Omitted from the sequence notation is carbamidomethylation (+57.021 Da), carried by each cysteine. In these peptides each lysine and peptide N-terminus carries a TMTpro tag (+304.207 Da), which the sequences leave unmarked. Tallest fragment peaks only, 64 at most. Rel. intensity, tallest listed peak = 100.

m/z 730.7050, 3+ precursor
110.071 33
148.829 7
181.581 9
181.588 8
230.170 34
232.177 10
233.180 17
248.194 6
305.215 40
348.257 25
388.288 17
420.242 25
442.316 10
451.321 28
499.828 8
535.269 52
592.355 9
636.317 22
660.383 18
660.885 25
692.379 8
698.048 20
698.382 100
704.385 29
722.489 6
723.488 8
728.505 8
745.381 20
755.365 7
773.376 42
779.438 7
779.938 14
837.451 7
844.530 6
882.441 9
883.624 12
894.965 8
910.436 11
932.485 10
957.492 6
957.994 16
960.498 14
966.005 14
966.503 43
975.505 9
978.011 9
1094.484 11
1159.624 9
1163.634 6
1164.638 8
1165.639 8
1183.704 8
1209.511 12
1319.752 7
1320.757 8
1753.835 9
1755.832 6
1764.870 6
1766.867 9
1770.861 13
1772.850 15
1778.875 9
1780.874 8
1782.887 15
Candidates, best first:
1) DDTHHS[+79.9663]DDKK [0.99]
Modifications: phosphorylation on S6
Elemental formula: C71[13C]21H148N19[15N]6O33P
Calculated monoisotopic mass: 2189.0936 Da
Precursor error: -0.2 ppm
Bonds covered: 8 of 9
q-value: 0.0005
Measured neutral mass: 2189.093 Da
Order taken from the database: S6-D7
Peak labels: 110.071 = imm H, 305.215 = cleaved tag, 420.242 = b1, 442.316 = y2²⁺, 451.321 = y1, 499.828 = y3²⁺, 535.269 = b2, 636.317 = b3, 660.383 = y6-H3PO4²⁺, 660.885 = y6-H3PO4²⁺ iso1, 698.048 = prec-H3PO4³⁺, 745.381 = a4, 755.365 = b4-H2O, 773.376 = b4, 779.438 = y8-H3PO4²⁺, 882.441 = a5, 883.624 = y2, 910.436 = b5, 1094.484 = b7-H3PO4, 1209.511 = b8-H3PO4, 1319.752 = y6-H3PO4, 1320.757 = y6-H3PO4 iso1, 1753.835 = y9-NH3, 1770.861 = y9

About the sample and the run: The sample derives from Plasmodium falciparum 3D7. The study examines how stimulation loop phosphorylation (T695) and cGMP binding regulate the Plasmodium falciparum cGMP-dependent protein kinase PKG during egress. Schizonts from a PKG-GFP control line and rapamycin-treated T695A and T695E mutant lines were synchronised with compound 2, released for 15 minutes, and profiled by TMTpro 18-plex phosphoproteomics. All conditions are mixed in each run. Sample conditions: strain: 3D7; material: schizonts; treatment: compound 2 for 2 h then washout for 15 min; extract: phosphopeptides (SMOAC TiO2 and Fe-NTA), high pH reversed-phase fraction; tmt mix: PKG-GFP control, pkg T695A and pkg T695E lines (rapamycin treated), 3 biological x 2 technical replicates; fraction: 4. Digestion protease: trypsin. Which instrument and fragmentation? Orbitrap Eclipse and HCD.